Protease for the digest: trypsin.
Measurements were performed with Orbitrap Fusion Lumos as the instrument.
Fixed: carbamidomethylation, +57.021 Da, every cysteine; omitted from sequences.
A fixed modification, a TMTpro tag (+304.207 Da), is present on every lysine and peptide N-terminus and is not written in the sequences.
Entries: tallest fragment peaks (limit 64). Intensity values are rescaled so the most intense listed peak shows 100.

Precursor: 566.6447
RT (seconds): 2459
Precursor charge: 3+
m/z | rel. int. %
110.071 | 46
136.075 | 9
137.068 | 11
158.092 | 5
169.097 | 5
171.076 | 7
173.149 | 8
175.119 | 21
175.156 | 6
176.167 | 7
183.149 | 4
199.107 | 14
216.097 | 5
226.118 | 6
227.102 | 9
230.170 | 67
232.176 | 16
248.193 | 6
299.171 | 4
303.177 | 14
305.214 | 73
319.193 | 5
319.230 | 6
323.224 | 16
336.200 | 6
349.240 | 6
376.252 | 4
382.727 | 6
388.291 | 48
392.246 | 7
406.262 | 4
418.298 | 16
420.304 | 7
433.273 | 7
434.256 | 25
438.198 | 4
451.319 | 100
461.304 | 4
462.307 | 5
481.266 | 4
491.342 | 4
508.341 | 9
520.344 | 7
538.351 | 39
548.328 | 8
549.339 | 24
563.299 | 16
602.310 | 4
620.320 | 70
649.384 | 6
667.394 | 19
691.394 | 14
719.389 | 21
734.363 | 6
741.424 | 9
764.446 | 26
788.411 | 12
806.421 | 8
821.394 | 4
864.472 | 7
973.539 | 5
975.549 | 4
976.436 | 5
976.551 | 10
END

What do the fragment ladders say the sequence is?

The precursor has m/z 566.6447 and charge 3+, which gives a neutral mass of 1696.912 Da.

y series, read from the C-terminus, beginning at water plus a proton (19.018):
y1 451.319: +432.301 = K(+304.21)
y2 538.351: +87.032 = S
y3 667.394: +129.043 = E
y4 764.446: +97.052 = P
MH+ exceeds the last y ion by 933.47, corresponding to a gap that this step does not resolve

b ladder, starting at 1.007 for a proton, read from the N-terminus:
b1 434.256: +433.249 = E with the terminal +304.21
b2 563.299: +129.043 = E
b3 620.320: +57.021 = G
b4 719.389: +99.069 = V
b5 806.421: +87.032 = S

The complement of y 764.446 lies 128.06 from b 806.421: Q

matched_peptide = EEGVSQPESK; calculated_mass = 1696.913 Da.

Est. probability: 99%
Interpreted peaks: 451.319 [y1], 538.351 [y2], 667.394 [y3], 764.446 [y4], 382.727 [y4++], 434.256 [b1], 563.299 [b2], 620.320 [b3], 719.389 [b4], 806.421 [b5], 520.344 [y2-H2O], 649.384 [y3-H2O], 481.266 [y6-H2O++], 602.310 [b3-H2O], 788.411 [b5-H2O], 406.262 [a1], 691.394 [a4], 305.214 [cleaved tag]